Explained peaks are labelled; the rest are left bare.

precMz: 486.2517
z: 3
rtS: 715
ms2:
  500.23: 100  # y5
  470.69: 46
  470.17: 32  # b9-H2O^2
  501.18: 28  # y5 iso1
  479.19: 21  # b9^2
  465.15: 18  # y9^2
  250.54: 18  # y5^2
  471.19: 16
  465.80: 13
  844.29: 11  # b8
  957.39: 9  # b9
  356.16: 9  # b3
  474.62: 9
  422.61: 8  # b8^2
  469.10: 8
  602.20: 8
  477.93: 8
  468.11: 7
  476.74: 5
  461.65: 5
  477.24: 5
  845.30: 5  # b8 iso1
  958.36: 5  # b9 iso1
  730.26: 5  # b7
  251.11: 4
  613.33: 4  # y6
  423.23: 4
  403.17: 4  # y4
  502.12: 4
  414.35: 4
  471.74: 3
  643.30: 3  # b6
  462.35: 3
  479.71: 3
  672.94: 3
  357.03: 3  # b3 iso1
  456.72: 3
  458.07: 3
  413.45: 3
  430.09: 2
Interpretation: INKGDDSNIPGAQK
Probability: 99%
Modified residues: none | Elemental formula: C60H101N19O23 | Matched intensity: 63% | Bond coverage: 7 of 13 | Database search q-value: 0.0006 | Precursor neutral mass: 1455.733 Da | Stretches of unproven order: I1-K3, G4-D5, G11-K14

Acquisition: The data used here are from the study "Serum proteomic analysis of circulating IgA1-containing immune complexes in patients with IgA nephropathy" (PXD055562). Sample conditions: organism: Homo sapiens; material: blood serum; extract: polymeric IgA1 fraction. Proteins were digested with trypsin. MS used: LTQ Orbitrap Velos. Fragments were measured at unit resolution, so match them within 0.5 m/z.